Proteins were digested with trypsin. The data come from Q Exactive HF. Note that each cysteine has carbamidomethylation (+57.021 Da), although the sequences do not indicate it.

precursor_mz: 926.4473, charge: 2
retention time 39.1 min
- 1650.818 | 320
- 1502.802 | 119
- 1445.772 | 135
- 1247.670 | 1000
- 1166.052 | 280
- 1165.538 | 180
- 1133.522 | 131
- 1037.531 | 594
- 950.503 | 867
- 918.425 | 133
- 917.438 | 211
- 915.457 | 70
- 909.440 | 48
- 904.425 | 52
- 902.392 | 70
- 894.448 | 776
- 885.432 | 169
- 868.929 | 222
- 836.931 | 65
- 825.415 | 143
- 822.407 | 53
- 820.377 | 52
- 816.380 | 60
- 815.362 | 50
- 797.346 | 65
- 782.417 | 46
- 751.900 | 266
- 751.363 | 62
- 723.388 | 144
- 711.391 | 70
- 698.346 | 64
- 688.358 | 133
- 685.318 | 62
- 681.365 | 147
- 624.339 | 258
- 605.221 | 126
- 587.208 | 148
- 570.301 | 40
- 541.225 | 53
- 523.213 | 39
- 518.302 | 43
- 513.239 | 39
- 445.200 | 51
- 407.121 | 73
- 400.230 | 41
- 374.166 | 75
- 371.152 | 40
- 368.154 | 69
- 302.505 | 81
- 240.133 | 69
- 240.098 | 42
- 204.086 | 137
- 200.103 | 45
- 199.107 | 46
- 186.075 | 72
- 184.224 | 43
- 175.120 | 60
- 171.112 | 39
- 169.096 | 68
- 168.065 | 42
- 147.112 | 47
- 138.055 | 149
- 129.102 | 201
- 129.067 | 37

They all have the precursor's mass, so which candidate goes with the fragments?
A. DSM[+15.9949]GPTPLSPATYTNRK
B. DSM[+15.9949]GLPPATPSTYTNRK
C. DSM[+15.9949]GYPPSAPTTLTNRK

A, sequence DSM[+15.9949]GPTPLSPATYTNRK. Totals of matched b and y ions: 18 for A, 11 for B and 9 for C.

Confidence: confident, 99%
Interpreted peaks: {"y1-H2O": 129.102, "y1": 147.112, "int PA": 169.096, "int PT-CO": 171.112, "int PT": 199.107, "y3-NH3": 400.230, "b4": 407.121, "y4": 518.302, "b6-CH4SO": 541.225, "b6-H2O": 587.208, "b6": 605.221, "y11++": 624.339, "y5": 681.365, "y13++": 723.388, "b8-CH4SO": 751.363, "y14++": 751.900, "y6": 782.417, "b8-H2O": 797.346, "b8": 815.362, "y15++": 825.415, "y16-CH4SO++": 836.931, "y16++": 868.929, "p-CH4SO++": 894.448, "b9": 902.392, "p-H2O++": 917.438, "y8": 950.503, "y9": 1037.531, "y11": 1247.670, "y13": 1445.772, "y14": 1502.802}